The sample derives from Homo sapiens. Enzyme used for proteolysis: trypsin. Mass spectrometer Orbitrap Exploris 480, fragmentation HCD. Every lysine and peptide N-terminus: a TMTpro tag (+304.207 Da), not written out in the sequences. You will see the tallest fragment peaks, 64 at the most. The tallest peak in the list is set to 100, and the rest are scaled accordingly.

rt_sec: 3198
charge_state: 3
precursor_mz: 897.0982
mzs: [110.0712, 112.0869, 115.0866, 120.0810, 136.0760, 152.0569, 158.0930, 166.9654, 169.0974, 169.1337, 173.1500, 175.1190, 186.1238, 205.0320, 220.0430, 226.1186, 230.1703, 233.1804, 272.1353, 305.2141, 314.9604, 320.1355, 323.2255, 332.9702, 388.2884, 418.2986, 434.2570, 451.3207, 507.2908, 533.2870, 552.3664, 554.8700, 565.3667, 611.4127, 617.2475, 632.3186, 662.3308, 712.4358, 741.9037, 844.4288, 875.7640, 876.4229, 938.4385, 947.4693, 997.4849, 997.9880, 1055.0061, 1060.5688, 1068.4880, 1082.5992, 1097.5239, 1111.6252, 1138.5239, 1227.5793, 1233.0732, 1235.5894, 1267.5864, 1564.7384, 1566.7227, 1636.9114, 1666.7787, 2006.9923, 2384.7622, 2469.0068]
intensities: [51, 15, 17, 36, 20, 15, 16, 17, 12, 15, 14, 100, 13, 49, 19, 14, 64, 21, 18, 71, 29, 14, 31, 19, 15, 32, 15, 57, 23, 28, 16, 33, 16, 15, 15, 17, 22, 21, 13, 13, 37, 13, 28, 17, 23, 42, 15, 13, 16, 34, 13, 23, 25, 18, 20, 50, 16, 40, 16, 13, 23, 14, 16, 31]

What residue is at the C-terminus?
The residue is arginine (R).

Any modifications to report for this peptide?
Yes, this peptide carries oxidation on M2.

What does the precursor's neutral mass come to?
(m/z − 1.00728) × 3 = 2688.273 Da.

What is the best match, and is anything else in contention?
- EM[Oxidation]DTARTPLSEAEFEEIMNR: 99%

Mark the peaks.
175.1190 [y1], 305.2141 [cleaved tag], 997.9880 [y17^2 M+1], 1564.7384 [y13], 875.7640 [precursor-CH4SO^3], 120.0810 [imm F], 533.2870 [y4], 938.4385 [y7], 1138.5239 [y9], 997.4849 [y17^2], 662.3308 [y5], 272.1353 [y2-NH3], 632.3186 [b3-CH4SO], 158.0930 [y1-NH3], 1055.0061 [y18^2], 112.0869 [imm R-NH3], 434.2570 [b1], 876.4229 [b13^2]

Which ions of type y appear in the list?
y1, y4, y5, y7, y9, y13, y17 and y18.

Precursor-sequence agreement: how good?
By calculation the m/z is 897.0971, which means an error of +1.2 ppm.

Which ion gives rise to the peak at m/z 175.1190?
You are looking at y1 at m/z 175.1190, which corresponds to the last residue (R), charge 1+.

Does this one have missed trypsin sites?
Cleavage was missed after R6, for a total of 1.